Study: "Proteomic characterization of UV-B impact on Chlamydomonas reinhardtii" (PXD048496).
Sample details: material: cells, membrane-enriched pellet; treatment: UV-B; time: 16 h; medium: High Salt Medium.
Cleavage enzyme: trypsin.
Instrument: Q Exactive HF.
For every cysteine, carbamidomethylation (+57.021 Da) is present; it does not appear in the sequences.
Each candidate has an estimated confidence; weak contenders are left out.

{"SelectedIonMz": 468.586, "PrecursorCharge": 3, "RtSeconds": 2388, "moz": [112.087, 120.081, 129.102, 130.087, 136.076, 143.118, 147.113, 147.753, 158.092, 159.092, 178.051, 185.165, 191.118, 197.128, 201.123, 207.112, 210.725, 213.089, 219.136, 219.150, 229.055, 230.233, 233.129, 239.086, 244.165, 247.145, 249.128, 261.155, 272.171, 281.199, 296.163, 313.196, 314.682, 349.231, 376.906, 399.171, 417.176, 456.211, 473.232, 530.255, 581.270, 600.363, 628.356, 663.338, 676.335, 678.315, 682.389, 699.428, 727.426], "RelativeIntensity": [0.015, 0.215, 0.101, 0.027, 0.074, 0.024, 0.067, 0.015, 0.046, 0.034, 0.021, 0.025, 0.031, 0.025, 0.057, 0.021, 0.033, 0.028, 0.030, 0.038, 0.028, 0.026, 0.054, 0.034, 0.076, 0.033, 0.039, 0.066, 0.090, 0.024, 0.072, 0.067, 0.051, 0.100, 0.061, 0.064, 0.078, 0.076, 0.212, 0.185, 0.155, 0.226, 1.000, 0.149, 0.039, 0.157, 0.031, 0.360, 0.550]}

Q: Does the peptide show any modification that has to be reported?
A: Nope.

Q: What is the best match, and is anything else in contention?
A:
1) GVRFPAVFGPDNK (99%)

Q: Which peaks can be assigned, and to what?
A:
147.113  y1
261.155  y2
473.232  y4
530.255  y5
313.196  b3
628.356  b6
314.682  b6²⁺
727.426  b7
130.087  y1-NH3
456.211  y4-NH3
129.102  a2
600.363  a6
699.428  a7
213.089  int(PD)
219.150  int(VF-CO)
247.145  int(VF)
417.176  int(FGPD)
112.087  imm(R-NH3)
120.081  imm(F)